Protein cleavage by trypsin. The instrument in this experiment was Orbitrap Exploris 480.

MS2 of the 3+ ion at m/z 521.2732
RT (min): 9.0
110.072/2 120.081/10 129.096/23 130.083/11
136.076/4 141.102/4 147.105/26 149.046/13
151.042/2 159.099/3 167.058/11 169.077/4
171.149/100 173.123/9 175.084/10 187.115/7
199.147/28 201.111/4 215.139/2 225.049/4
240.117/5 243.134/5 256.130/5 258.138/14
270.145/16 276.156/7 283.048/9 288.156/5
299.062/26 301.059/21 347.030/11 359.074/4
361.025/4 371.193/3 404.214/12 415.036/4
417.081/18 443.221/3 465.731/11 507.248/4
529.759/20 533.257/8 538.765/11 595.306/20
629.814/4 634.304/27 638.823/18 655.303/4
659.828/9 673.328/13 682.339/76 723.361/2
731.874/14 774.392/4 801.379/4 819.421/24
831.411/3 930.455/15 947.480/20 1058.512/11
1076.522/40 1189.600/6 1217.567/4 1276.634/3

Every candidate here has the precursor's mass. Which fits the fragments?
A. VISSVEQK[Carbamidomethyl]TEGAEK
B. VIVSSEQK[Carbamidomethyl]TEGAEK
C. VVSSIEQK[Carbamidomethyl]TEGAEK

Answer C: VVSSIEQK[Carbamidomethyl]TEGAEK. Matches (b and y ions) = 9 for A, 9 for B and 15 for C.

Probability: 90%
Interpreted peaks: 171.149: a2 | 682.339: y12²⁺ | 1076.522: y9 | 199.147: b2 | 634.304: y6 | 819.421: y7 | 529.759: y9-H2O²⁺ | 595.306: y10²⁺ | 947.480: y8 | 638.823: y11²⁺ | 270.145: internal-SSI-H2O | 930.455: y8-NH3 | 731.874: y13²⁺ | 673.328: y12-H2O²⁺ | 404.214: y4 | 465.731: y8-NH3²⁺ | 538.765: y9²⁺ | 1058.512: y9-H2O | 533.257: y5 | 276.156: y2 | 1189.600: y10 | 243.134: internal-IE | 288.156: internal-SSI | 629.814: y11-H2O²⁺ | 443.221: internal-EQK[Carbamidomethyl] | 1276.634: y11 | 371.193: internal-IEQ | 215.139: internal-IE-CO | 723.361: y13-NH3²⁺